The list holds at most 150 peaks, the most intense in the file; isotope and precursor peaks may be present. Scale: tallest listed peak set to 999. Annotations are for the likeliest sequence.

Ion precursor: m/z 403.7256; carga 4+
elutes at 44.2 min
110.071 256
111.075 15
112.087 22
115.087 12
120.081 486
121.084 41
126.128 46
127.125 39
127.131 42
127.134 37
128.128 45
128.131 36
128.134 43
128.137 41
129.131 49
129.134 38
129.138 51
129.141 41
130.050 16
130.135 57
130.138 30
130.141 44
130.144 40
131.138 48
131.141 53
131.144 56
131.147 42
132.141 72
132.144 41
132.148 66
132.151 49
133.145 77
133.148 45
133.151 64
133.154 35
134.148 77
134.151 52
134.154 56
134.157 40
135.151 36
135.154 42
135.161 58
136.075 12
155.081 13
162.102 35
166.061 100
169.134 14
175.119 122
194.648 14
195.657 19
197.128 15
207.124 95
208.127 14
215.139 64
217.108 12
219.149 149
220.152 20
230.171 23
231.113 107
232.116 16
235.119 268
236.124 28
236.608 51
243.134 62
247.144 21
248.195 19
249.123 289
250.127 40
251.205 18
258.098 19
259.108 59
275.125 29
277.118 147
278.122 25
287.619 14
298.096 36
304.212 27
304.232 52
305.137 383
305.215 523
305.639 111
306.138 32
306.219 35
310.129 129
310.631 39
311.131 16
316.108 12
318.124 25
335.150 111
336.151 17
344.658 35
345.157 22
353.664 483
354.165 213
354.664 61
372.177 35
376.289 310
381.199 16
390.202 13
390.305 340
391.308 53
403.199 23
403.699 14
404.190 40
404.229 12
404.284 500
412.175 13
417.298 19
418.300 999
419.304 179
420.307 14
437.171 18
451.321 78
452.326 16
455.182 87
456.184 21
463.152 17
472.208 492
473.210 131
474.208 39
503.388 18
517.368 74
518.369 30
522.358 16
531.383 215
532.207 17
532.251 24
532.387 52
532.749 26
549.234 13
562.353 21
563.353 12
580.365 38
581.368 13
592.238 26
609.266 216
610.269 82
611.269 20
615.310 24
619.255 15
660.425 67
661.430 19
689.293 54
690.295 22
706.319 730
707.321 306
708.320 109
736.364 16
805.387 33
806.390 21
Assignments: 175.119 y1, 335.150 y2, 472.208 y3, 236.608 y3++, 609.266 y4, 305.137 y4++, 706.319 y5, 353.664 y5++, 805.387 y6, 418.300 b1, 531.383 b2, 660.425 b3, 318.124 y2-NH3, 455.182 y3-NH3, 592.238 y4-NH3, 689.293 y5-NH3, 532.251 y8-H2O++, 390.305 a1, 503.388 a2, 169.134 VP-CO internal, 197.128 VP internal, 207.124 PH-CO internal, 215.139 LE-CO internal, 219.149 FV-CO internal, 235.119 PH internal, 243.134 LE internal, 247.144 FV internal, 249.123 EF-CO internal, 259.108 EF-H2O internal, 275.125 HH internal, 277.118 EF internal, 298.096 HC[Carbamidomethyl] internal, 372.177 PHH internal, 390.202 LEF internal, 532.207 PHHC[Carbamidomethyl] internal, 110.071 imm H, 112.087 imm R-NH3, 120.081 imm F, 305.215 cleaved tag, 126.128 tag reporter, 127.125 tag reporter, 127.131 tag reporter, 127.134 tag reporter, 128.128 tag reporter, 128.131 tag reporter, 128.134 tag reporter, 128.137 tag reporter, 129.131 tag reporter, 129.134 tag reporter, 129.138 tag reporter, 129.141 tag reporter, 130.135 tag reporter, 130.138 tag reporter, 130.141 tag reporter, 130.144 tag reporter, 131.138 tag reporter, 131.141 tag reporter, 131.144 tag reporter, 131.147 tag reporter, 132.141 tag reporter, 132.144 tag reporter, 132.148 tag reporter, 132.151 tag reporter, 133.145 tag reporter, 133.148 tag reporter, 133.151 tag reporter, 133.154 tag reporter, 134.148 tag reporter, 134.151 tag reporter, 134.154 tag reporter, 134.157 tag reporter, 135.151 tag reporter, 135.154 tag reporter, 135.161 tag reporter, 111.075 imm H 13C, 121.084 imm F 13C, 208.127 PH-CO internal 13C, 220.152 FV-CO internal 13C, 236.124 PH internal 13C, 250.127 EF-CO internal 13C, 278.122 EF internal 13C, 305.639 y4++ 13C, 306.138 y4++ 13C2, 306.219 cleaved tag 13C, 336.151 y2 13C, 354.165 y5++ 13C, 354.664 y5++ 13C2, 391.308 a1 13C, 419.304 b1 13C, 420.307 b1 13C2, 456.184 y3-NH3 13C, 473.210 y3 13C, 532.387 b2 13C, 532.749 y8-H2O++ 13C, 610.269 y4 13C, 611.269 y4 13C2, 661.430 b3 13C, 690.295 y5-NH3 13C, 707.321 y5 13C, 708.320 y5 13C2, 806.390 y6 13C
Peptide call: [TMTpro]-LLEFVPHHC[Carbamidomethyl]R
Confidence in the match: 99%
Chemical formula: C67[13C]7H115N19[15N]2O17S
Precursor error: +3.5 ppm
Bonds covered: 9 of 9
Protein: Conserved oligomeric Golgi complex subunit 2 (COG2, Q14746)
Species: Homo sapiens
Order not shown by the fragments: none

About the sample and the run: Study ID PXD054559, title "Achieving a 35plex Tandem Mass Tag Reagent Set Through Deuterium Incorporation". Organism: Homo sapiens. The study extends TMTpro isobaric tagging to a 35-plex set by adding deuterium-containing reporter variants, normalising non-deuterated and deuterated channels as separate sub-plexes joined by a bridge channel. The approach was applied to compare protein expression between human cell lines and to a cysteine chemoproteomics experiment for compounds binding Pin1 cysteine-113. The sample was digested using trypsin. Fragmentation was carried out by HCD.